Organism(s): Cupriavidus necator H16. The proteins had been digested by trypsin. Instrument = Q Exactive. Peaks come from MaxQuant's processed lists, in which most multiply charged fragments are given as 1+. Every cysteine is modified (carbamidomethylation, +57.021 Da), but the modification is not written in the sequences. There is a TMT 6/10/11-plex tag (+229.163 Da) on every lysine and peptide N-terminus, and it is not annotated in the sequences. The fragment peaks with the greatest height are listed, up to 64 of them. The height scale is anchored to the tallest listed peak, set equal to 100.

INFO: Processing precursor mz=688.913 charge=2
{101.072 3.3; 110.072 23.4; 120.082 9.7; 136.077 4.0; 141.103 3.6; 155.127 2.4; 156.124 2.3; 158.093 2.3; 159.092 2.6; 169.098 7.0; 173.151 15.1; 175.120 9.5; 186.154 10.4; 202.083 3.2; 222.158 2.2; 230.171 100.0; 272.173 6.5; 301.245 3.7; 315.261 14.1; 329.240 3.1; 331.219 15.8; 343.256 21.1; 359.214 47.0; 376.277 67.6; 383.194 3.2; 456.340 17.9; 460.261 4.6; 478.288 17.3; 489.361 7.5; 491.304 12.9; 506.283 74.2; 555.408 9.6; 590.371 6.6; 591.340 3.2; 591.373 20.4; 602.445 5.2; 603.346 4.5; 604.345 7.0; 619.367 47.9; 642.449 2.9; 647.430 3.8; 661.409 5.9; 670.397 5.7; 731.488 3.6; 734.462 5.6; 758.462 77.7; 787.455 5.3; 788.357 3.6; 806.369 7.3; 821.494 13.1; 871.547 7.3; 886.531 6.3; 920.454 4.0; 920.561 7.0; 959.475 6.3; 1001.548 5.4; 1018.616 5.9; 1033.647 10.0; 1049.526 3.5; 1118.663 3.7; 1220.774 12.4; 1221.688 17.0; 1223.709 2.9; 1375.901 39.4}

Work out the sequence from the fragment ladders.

Precursor m/z 688.913 at 2+ works out to 1375.811 Da neutral mass.

For the y series, read from the C-terminus and start from water plus a proton (19.018):
y1 376.277: +357.259 = K(+229.16)
y2 491.304: +115.027 = D
y3 590.371: +99.067 = V
y4 661.409: +71.038 = A
y5 758.462: +97.053 = P
y6 871.547: +113.085 = L/I
y7 1018.616: +147.069 = F
Subtract the last y ion from the whole peptide (MH+): 358.20 = E with the terminal +229.16

b ions in order from the N-terminus, measured from a proton (1.007):
b1 359.214: +358.207 = E with the terminal +229.16
b2 506.283: +147.069 = F
b3 619.367: +113.084 = L/I
b5 787.455: +168.088 = a gap that may be A + P (this step gives no order)
b6 886.531: +99.076 = V
b7 1001.548: +115.017 = D
From the final b ion to the whole peptide (MH+ minus water): 357.26 = K(+229.16)

The matching sequence is EFIPAVDK, which has a calculated mass of 1375.812 Da. The ladders do not distinguish L from I.

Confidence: firm
Ion assignments: y(1) = 376.277 | y(2) = 491.304 | y(3) = 590.371 | y(4) = 661.409 | y(5) = 758.462 | y(6) = 871.547 | y(7) = 1018.616 | b(1) = 359.214 | b(2) = 506.283 | b(3) = 619.367 | b(5) = 787.455 | b(6) = 886.531 | b(7) = 1001.548 | a(1) = 331.219 | a(2) = 478.288 | a(3) = 591.373 | int PA-CO = 141.103 | int PA = 169.098 | int PAVD = 383.194 | imm(F) = 120.082 | intact tag = 230.171